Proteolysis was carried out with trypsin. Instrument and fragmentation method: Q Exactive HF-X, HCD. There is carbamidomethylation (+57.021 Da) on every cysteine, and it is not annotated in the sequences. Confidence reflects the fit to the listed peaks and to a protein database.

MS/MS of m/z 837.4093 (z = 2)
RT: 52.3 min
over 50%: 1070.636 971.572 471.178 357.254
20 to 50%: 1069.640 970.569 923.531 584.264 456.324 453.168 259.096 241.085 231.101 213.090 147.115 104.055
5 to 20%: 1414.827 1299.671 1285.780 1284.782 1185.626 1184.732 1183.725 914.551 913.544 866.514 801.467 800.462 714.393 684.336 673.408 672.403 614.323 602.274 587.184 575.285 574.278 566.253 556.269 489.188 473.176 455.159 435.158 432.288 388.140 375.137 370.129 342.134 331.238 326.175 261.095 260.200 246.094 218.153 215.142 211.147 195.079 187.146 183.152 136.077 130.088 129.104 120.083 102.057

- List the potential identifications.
  GGMENDFGGTYLTIAK, probability 99%

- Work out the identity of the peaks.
  102.057 imm. E
104.055 imm. M
120.083 imm. F
129.104 y1-H2O+
130.088 y1-NH3+
136.077 imm. Y
147.115 y1+
218.153 y2+
246.094 b3+
331.238 y3+
375.137 b4+
432.288 y4+
587.184 b6-NH3+
866.514 y8+
923.531 y9+
1185.626 y11+
1299.671 y12+

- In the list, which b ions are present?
  b3 and b4.

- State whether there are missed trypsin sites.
  It has none.

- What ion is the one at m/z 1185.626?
  That's y11+ at m/z 1185.626, in other words the last 11 residues (DFGGTYLTIAK), charge 1+.